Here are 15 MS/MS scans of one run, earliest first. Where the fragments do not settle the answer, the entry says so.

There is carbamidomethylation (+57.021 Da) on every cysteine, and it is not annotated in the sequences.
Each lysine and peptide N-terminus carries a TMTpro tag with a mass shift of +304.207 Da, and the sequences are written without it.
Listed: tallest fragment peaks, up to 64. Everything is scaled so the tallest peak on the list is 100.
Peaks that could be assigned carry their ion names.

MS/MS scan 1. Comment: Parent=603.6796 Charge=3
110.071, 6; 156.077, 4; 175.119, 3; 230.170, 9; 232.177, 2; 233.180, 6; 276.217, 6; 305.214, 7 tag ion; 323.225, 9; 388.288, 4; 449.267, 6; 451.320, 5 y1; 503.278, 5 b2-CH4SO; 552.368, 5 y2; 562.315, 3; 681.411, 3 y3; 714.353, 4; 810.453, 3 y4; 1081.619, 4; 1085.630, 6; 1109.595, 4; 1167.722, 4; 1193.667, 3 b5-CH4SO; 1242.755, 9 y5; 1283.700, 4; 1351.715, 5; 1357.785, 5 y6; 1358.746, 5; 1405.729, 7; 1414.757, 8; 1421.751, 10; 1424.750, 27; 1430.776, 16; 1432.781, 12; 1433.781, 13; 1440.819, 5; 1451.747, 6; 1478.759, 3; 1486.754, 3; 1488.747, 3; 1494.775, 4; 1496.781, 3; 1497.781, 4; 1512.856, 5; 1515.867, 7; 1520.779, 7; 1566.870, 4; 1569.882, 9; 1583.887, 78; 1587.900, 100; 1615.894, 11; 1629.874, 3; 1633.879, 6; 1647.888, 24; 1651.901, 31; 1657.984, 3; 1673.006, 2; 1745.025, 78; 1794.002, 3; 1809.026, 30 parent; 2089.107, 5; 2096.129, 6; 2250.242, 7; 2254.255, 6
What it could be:
1) M[+15.9949]DKEETK | 90%

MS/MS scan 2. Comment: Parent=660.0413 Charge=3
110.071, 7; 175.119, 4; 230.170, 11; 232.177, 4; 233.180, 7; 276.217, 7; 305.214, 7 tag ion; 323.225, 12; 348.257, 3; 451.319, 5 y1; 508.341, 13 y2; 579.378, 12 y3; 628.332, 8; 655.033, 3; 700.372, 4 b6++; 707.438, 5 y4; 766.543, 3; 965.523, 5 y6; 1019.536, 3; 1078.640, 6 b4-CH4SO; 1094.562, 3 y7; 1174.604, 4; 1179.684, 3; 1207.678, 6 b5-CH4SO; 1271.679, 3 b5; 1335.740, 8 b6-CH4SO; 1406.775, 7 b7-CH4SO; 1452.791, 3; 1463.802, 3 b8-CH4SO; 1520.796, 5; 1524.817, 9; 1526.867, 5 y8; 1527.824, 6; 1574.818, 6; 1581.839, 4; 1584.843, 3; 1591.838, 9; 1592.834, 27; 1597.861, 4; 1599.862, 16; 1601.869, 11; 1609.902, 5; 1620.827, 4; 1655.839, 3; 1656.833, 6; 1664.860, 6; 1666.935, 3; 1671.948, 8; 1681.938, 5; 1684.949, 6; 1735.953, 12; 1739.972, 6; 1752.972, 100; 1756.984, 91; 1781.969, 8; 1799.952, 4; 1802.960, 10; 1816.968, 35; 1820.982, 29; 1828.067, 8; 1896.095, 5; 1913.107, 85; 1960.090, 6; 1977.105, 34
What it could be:
1) M[+15.9949]KEEEQAGK | 90%

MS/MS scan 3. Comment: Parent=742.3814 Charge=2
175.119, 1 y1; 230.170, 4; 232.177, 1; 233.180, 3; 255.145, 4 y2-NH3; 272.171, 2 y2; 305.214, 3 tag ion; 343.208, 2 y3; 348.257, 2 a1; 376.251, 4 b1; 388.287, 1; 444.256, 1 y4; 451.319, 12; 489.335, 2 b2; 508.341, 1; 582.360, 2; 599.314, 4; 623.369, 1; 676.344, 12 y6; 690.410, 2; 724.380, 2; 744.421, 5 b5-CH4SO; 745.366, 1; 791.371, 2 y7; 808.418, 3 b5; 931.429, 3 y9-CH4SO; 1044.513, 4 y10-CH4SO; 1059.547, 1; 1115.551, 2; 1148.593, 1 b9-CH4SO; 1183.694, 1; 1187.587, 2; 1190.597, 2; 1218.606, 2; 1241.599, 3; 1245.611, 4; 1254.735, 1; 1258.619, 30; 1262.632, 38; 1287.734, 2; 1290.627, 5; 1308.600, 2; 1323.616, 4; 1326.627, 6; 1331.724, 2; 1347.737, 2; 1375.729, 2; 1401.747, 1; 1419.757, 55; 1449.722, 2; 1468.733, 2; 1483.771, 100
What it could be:
1) ALGM[+15.9949]DMTTAPR | 90%

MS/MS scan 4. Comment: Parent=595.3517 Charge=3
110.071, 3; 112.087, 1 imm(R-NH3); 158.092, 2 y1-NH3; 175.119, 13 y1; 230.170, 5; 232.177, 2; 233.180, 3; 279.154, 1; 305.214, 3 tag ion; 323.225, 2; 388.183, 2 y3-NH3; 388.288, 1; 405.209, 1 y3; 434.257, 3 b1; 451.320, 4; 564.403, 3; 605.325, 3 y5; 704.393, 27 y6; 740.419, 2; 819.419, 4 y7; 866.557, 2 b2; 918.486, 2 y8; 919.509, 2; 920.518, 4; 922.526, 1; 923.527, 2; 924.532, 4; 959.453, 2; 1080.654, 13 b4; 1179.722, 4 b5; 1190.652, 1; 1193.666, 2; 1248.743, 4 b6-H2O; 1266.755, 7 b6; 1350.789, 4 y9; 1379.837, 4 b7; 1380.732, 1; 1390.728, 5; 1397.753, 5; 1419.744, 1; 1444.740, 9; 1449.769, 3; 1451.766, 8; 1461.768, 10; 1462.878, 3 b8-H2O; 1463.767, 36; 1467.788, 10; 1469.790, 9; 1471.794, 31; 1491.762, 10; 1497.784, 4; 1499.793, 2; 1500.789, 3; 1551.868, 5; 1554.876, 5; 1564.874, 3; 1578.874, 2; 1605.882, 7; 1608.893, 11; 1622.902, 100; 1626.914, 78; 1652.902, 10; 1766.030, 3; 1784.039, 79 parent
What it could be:
1) EKVDVSLTER | 99%

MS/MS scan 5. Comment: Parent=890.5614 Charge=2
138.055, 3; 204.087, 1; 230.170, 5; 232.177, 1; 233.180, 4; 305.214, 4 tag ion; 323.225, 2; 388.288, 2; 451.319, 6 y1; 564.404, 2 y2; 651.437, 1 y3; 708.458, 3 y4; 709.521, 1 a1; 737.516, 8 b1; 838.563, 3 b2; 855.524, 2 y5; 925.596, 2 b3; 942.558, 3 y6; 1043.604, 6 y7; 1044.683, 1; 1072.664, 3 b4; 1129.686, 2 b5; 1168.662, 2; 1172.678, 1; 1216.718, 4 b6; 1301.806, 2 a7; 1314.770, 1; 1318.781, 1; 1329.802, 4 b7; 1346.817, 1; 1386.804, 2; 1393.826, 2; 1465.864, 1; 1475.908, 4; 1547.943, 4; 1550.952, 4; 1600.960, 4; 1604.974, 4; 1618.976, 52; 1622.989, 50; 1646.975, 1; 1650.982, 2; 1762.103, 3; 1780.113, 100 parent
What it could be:
1) KTSFGSLK | 99%

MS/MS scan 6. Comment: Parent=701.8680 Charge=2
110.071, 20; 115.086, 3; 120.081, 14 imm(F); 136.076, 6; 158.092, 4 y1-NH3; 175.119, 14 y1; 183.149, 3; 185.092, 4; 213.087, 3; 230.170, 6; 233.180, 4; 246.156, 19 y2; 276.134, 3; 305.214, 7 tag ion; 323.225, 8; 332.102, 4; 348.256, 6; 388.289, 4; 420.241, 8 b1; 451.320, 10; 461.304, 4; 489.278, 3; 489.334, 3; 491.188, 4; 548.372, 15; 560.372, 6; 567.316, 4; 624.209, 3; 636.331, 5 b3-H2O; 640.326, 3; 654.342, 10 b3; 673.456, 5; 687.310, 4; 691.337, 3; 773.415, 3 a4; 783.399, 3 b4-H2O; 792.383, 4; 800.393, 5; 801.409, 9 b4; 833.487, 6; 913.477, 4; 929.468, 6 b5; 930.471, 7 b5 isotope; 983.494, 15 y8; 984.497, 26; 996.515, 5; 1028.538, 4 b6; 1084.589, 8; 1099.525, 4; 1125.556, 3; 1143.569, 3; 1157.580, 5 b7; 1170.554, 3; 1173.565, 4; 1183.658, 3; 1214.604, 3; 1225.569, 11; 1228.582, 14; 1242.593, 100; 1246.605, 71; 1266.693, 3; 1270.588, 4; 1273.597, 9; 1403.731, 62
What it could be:
1) DFSFQVEAR | 99%

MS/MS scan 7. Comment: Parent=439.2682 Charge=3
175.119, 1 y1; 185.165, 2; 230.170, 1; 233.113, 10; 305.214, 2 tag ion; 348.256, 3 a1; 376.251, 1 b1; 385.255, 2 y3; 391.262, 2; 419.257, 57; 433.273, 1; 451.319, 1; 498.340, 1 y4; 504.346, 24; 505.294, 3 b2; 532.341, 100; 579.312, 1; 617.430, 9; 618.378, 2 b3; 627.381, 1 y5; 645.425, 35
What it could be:
1) AELAELPLR | 90%

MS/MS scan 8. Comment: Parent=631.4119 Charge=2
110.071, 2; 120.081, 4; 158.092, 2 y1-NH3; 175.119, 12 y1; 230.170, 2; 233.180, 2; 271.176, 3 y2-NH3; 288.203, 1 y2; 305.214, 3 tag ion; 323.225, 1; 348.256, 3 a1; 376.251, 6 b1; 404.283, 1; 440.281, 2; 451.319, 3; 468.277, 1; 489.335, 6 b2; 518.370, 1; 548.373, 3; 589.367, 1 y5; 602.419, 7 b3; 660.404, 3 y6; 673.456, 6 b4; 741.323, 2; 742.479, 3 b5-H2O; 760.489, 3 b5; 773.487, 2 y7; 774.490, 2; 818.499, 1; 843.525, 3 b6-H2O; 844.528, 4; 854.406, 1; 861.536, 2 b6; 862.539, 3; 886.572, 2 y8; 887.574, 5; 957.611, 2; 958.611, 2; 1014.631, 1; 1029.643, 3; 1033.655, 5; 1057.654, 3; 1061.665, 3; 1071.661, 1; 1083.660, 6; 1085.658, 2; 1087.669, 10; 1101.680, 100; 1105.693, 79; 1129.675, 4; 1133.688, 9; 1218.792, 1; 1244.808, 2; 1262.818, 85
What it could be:
1) ALIASTILR | 99%

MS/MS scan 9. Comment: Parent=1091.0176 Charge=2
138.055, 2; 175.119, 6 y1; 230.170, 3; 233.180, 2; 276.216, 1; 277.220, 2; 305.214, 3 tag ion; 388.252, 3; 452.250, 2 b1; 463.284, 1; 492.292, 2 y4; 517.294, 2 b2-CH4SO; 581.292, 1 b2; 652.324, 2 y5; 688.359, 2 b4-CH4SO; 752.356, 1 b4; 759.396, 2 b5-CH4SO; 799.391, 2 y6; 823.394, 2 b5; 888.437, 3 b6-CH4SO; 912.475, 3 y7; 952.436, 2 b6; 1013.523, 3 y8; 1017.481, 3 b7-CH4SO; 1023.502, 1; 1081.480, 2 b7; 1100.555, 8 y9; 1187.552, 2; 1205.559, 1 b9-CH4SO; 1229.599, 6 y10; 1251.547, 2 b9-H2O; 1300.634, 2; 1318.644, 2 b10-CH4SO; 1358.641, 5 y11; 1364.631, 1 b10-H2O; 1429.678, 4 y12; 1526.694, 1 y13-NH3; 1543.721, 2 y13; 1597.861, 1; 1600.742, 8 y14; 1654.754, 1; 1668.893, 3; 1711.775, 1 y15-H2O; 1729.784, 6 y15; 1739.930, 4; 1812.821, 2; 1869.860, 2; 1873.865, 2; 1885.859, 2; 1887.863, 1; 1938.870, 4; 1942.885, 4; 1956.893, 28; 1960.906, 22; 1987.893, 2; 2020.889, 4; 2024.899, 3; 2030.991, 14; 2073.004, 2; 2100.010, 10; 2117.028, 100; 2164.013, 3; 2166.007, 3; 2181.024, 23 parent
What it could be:
1) M[+15.9949]EGNAEESTLFCFAVR | 99%

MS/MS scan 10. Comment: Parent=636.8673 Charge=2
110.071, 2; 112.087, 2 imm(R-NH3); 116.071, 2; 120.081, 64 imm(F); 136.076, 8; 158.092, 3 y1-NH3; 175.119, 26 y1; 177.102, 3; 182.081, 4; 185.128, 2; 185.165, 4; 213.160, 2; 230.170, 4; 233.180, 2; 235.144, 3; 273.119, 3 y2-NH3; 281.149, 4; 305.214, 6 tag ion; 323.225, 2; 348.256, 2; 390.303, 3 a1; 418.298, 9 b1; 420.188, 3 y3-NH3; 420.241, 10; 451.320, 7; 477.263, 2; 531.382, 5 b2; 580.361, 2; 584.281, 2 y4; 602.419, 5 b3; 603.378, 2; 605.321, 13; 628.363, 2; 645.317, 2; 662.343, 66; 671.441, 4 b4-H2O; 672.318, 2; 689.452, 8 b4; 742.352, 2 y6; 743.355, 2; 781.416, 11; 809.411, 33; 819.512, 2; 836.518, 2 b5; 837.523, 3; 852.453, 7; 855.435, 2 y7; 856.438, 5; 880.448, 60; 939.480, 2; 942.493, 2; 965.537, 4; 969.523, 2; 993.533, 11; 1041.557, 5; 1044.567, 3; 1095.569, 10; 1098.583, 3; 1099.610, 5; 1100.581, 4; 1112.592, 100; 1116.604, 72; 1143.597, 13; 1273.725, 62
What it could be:
1) LLASFFDR | 99%

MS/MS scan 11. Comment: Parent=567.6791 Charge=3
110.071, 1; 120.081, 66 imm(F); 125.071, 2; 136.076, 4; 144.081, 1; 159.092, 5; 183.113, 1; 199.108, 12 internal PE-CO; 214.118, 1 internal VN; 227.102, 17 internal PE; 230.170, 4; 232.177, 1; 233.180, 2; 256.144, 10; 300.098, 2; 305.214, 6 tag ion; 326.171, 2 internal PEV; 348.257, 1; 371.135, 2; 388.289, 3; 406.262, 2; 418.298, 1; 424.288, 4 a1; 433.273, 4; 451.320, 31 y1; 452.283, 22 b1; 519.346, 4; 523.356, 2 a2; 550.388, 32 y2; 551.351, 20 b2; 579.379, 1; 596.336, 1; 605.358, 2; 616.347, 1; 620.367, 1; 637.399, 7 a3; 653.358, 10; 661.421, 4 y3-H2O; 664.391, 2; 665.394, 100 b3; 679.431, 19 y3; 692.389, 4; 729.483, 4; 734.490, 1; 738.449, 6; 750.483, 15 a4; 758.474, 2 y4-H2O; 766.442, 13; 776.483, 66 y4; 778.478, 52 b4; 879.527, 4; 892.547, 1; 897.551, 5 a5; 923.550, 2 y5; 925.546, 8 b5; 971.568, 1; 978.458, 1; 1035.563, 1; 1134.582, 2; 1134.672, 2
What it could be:
1) FVNLFPEVK | 99%

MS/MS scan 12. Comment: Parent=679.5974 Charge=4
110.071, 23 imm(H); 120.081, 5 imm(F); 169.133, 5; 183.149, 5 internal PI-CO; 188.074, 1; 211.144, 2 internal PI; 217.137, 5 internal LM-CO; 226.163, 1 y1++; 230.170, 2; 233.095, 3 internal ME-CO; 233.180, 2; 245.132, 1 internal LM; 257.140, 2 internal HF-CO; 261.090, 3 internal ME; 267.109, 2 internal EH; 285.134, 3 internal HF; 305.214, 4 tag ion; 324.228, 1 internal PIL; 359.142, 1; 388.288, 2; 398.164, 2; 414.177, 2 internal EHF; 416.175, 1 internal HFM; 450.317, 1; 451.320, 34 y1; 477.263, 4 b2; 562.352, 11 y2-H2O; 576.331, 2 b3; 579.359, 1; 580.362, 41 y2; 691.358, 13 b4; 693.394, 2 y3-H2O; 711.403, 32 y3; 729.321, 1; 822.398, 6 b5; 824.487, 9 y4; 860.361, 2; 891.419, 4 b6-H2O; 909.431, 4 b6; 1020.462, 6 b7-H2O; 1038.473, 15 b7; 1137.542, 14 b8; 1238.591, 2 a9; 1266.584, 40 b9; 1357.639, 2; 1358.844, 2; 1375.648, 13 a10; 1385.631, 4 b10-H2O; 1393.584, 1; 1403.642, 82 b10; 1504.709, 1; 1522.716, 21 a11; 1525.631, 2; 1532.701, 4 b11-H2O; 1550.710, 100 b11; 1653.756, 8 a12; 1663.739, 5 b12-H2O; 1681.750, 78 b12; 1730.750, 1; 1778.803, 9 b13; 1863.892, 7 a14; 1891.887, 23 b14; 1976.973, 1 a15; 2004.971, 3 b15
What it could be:
1) GDVDMSEVEHFMPILMEK | 99%

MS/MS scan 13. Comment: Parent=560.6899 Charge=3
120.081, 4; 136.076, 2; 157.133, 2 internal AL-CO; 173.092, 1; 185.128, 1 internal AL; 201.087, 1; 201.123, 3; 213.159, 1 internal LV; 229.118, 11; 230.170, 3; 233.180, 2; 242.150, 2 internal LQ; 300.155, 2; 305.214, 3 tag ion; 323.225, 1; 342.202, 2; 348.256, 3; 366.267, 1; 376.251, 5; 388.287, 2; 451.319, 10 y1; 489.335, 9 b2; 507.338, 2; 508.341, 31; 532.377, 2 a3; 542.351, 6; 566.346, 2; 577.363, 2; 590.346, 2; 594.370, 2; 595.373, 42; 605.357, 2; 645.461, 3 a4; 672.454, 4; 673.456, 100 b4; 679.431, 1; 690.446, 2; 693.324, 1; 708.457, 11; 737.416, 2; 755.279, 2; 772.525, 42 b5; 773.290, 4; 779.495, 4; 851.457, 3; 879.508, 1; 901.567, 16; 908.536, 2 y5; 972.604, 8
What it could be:
1) LAALVLQESK | 80%

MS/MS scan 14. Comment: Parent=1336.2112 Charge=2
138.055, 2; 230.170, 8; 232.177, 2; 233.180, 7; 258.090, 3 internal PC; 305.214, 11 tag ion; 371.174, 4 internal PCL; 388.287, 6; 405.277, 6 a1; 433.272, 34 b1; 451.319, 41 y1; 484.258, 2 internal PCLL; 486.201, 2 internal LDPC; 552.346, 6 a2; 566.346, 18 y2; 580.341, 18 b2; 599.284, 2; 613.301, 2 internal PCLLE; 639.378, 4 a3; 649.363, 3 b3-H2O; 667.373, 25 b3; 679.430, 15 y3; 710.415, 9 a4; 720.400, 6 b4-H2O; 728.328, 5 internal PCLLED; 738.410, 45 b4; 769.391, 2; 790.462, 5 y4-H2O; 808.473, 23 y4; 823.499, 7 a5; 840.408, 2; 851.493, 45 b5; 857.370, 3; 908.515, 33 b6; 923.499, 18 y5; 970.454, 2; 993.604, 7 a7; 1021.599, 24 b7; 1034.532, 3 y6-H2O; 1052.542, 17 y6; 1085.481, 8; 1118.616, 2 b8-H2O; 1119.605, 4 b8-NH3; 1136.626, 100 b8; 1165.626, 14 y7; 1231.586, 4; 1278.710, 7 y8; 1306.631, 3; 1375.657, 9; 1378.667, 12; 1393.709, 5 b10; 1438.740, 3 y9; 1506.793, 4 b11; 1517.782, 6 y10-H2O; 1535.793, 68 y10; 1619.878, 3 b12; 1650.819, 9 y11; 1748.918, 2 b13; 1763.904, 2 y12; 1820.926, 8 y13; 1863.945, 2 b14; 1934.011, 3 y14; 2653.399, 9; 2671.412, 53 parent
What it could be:
1) QFSALGLDPCLLEDELDK | 99%

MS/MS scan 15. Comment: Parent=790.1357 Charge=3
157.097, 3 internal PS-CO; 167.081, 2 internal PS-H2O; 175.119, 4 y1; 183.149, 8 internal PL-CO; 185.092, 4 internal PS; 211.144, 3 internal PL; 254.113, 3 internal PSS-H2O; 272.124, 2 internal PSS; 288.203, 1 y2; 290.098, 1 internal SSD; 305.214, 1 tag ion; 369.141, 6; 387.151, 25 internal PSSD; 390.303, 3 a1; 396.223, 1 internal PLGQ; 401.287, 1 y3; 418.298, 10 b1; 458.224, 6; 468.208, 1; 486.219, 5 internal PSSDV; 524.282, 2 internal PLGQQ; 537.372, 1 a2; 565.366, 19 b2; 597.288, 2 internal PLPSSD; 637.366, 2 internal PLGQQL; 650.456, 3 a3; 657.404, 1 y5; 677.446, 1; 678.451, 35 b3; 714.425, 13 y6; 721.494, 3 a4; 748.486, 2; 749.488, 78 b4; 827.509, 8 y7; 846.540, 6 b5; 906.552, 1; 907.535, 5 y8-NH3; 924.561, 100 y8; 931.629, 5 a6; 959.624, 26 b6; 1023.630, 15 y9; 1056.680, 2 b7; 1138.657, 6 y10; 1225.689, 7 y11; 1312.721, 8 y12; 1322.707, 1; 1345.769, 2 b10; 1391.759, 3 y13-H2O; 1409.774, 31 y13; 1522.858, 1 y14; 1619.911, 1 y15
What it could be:
1) LFLAPLPSSDVPLGQQLLR | 99%

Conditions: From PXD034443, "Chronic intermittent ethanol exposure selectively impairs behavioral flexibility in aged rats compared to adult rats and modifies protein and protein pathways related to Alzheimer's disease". The biological source of the sample is Rattus norvegicus. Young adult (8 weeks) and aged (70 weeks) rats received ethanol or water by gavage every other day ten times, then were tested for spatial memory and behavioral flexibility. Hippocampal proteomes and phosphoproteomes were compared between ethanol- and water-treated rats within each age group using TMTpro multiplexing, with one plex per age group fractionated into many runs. Sample conditions: material: hippocampus; time: aged (70 weeks old at start); tmt mix: ethanol gavage and water gavage rats; fraction: 23. The protease here was trypsin. The peptides were measured on Q Exactive HF.